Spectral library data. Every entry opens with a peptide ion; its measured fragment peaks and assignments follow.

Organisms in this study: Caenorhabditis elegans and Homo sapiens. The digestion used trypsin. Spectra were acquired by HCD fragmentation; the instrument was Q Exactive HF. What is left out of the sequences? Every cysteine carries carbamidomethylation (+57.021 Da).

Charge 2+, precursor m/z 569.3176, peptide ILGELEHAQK
{86.097, 100} <Imm-L/I>
{199.181, 56} <a2>
{911.460, 31} <y8>
{147.113, 22} <y1>
{110.072, 18} <Imm-H>
{129.102, 17} <y1-H2O>
{213.033, 16}
{217.137, 15}
{227.176, 13} <b2>
{324.117, 13}
{483.268, 12} <y4>
{637.296, 11}
{116.071, 10}
{130.087, 9} <y1-NH3>
{175.119, 9}
{133.043, 8}
{84.081, 8} <Imm-K-NH3>
{136.076, 8}
{120.081, 8}
{161.092, 7}
{1024.545, 7} <y9>
{512.775, 7} <y9++>
{566.257, 7}
{289.162, 7}
{725.395, 7} <y6>
{171.076, 7}
{143.082, 7}
{346.209, 6} <y3>
{246.181, 6}
{296.122, 5}
{157.134, 5}
{102.055, 5} <Imm-E>
{612.312, 5} <y5>
{300.156, 5} <LGE internal>
{456.235, 5} <y8++>
{765.354, 5}
{185.165, 5}
{189.087, 5}
{187.072, 5} <GE internal>
{209.104, 4} <HA internal>
{595.292, 4}
{732.360, 4}
{538.264, 4}
{171.113, 4} <LG internal>
{284.199, 4} <b3>
{84.045, 3} <Imm-E-H2O>
{258.144, 3} <y2-NH3>
{185.128, 3}
{609.301, 3}
{104.053, 3}
{731.358, 3}
{213.087, 3}
{275.172, 3} <y2>
{244.166, 3}
{544.767, 3}
{159.078, 3} <GE-CO internal>
{98.061, 3}
{312.182, 3}
{101.071, 3} <Imm-Q>
{239.115, 3}
{201.124, 3}
{197.129, 3}
{245.131, 2}
{215.140, 2}
Assignment confidence: near certain, 99%

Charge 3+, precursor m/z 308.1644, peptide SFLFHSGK
{86.097, 100} <Imm-L/I>
{120.081, 100} <Imm-F>
{207.113, 67} <a2>
{147.113, 45} <y1>
{110.072, 38} <Imm-H>
{129.102, 38} <y1-H2O>
{72.082, 31}
{84.081, 30} <Imm-K-NH3>
{201.136, 27}
{233.165, 26} <FL-CO internal>
{291.166, 25} <y3>
{285.133, 22} <FH internal>
{130.087, 21} <y1-NH3>
{123.117, 20}
{272.666, 20}
{428.226, 19} <y4>
{209.104, 16}
{102.092, 16}
{214.617, 15} <y4++>
{193.138, 14}
{216.123, 14}
{200.630, 14}
{162.091, 13}
{225.099, 12} <HS internal>
{517.335, 12}
{356.173, 12}
{575.294, 11} <y5>
{260.197, 10}
{166.061, 10}
{387.271, 10}
{202.108, 9}
{70.066, 9}
{116.071, 8}
{416.227, 8}
{87.056, 8}
{430.303, 8}
{410.214, 7} <y4-H2O>
{175.119, 7}
{258.145, 7}
{288.150, 7} <y5++>
{407.264, 7}
{144.081, 6}
{210.054, 6}
{200.128, 6}
{192.077, 6}
{380.204, 6}
{317.219, 6}
{112.112, 6}
{344.691, 6} <y6++>
{242.150, 6}
{204.134, 5} <y2>
{159.113, 5}
{501.338, 5}
{181.109, 5}
{398.220, 5} <LFH internal>
{261.159, 4} <FL internal>
{199.180, 4}
{484.315, 4}
{197.128, 4}
{300.131, 4}
{257.137, 4} <FH-CO internal>
{318.191, 4}
{372.168, 4} <FHS internal>
{282.119, 4} <HSG internal>
Assignment confidence: near certain, 99%

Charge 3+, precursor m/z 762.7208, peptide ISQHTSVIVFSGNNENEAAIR
{698.420, 100}
{500.356, 19}
{171.149, 13}
{671.398, 12}
{175.119, 10} <y1>
{753.392, 7} <b7>
{866.478, 7} <b8>
{1040.559, 6}
{185.165, 6}
{199.144, 5}
{673.366, 5} <y6>
{1087.510, 4} <y10>
{371.192, 4}
{1174.548, 4} <y11>
{735.380, 4} <b7-H2O>
{965.541, 4} <b9>
{201.087, 4}
{213.160, 4}
{242.150, 4}
{430.276, 3} <y4>
{171.113, 3}
{201.123, 3} <b2>
{802.406, 3} <y7>
{734.361, 3} <b14-NH3++>
{388.199, 3}
{744.388, 3}
{1039.557, 3}
{1321.623, 3} <y12>
{982.539, 3}
{661.325, 3}
{244.093, 3}
{576.764, 3}
{916.457, 2} <y8>
{359.238, 2} <y3>
{1153.658, 2}
{288.202, 2} <y2>
{1030.502, 2} <y9>
{412.230, 2}
{745.363, 2}
{362.139, 2}
{215.140, 2}
{1157.516, 2} <y11-NH3>
{489.241, 2}
{747.390, 2}
{1291.552, 2}
{272.173, 2}
{1112.497, 2}
{570.261, 2}
{576.271, 2}
{243.135, 2}
{169.097, 2}
{197.129, 2}
{235.108, 2}
{567.286, 2} <b5>
{912.491, 2}
{229.119, 2}
{310.175, 2}
{372.190, 2}
{1196.566, 2}
{560.288, 2}
{428.249, 2}
{301.114, 2}
{411.226, 2}
{204.134, 2}
Assignment confidence: near certain, 99%